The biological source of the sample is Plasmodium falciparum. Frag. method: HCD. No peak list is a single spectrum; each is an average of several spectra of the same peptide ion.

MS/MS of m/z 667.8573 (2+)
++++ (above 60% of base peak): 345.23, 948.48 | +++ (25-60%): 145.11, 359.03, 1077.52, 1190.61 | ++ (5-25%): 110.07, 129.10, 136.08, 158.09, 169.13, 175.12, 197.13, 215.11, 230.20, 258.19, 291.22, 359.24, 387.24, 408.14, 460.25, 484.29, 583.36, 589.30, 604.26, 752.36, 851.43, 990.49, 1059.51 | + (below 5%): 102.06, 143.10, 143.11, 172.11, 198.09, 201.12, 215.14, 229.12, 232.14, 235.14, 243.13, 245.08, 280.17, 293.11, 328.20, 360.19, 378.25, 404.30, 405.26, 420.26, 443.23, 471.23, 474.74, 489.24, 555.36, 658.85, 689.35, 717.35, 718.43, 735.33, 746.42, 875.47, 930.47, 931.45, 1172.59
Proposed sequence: (itraq4)-LEPVYEDLGR
Probability correct: 99%
Mods: an iTRAQ 4-plex tag on the N-terminus | Formula: C57[13C]3H95N14[15N]O19 | Calculated mass: 1333.7000 Da | Explained intensity: 80% | Cleavages seen: 9 of 9 | Stretches of unproven order: none
Ions assigned: 175.12 is y1, 232.14 is y2, 345.23 is y3, 460.25 is y4, 589.30 is y5, 752.36 is y6, 851.43 is y7, 948.48 is y8, 474.74 is y8++, 1077.52 is y9, 258.19 is b1, 387.24 is b2, 484.29 is b3, 583.36 is b4, 746.42 is b5, 875.47 is b6, 990.49 is b7, 158.09 is y1-NH3, 215.11 is y2-NH3, 328.20 is y3-NH3, 443.23 is y4-NH3, 735.33 is y6-NH3, 930.47 is y8-H2O, 931.45 is y8-NH3, 1059.51 is y9-H2O, 230.20 is a1, 359.24 is a2, 555.36 is a4, 718.43 is a5, 658.85 is p-H2O++, 169.13 is int. PV-CO, 197.13 is int. PV, 201.12 is int. DL-CO, 229.12 is int. DL, 245.08 is int. ED, 293.11 is int. YE, 360.19 is int. PVY, 408.14 is int. YED, 489.24 is int. EPVY, 604.26 is int. PVYED, 717.35 is int. PVYEDL, 102.06 is imm. E, 136.08 is imm. Y, 145.11 is whole tag